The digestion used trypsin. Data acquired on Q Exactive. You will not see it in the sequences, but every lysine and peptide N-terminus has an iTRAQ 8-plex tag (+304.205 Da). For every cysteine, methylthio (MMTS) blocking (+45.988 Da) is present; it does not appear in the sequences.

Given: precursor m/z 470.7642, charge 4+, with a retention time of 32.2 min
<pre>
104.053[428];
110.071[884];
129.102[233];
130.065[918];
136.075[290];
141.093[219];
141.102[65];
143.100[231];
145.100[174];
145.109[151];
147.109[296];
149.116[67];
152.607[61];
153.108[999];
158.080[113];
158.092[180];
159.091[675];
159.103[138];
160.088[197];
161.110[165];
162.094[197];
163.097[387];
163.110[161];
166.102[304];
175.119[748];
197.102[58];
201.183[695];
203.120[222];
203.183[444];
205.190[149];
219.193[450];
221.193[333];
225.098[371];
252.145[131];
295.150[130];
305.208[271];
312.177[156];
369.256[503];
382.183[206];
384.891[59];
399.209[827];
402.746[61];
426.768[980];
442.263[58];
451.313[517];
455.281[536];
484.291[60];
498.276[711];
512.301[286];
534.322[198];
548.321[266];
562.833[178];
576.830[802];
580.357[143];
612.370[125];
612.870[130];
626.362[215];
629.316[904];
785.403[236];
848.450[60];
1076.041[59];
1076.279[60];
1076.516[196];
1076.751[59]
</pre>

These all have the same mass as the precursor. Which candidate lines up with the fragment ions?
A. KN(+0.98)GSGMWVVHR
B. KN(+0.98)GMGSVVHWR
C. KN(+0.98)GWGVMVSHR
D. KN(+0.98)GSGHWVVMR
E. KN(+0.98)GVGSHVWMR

C, KN(+0.98)GWGVMVSHR. Looking at matched b and y ions, we get 5 for A, 4 for B, 12 for C, 5 for D and 4 for E.

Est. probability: 0.99
Ions assigned: imm M 104.05 | imm H 110.07 | y1-NH3 158.09 | imm W 159.09 | y1 175.12 | int. SH-CO 197.10 | int. SH 225.10 | y2-NH3 295.15 | intact tag 305.21 | y2 312.18 | b1^2+ 369.26 | y3-NH3 382.18 | y3 399.21 | b2^2+ 426.77 | b3^2+ 455.28 | y4 498.28 | b4^2+ 548.32 | b5^2+ 576.83 | b6^2+ 626.36 | y5 629.32 | y7 785.40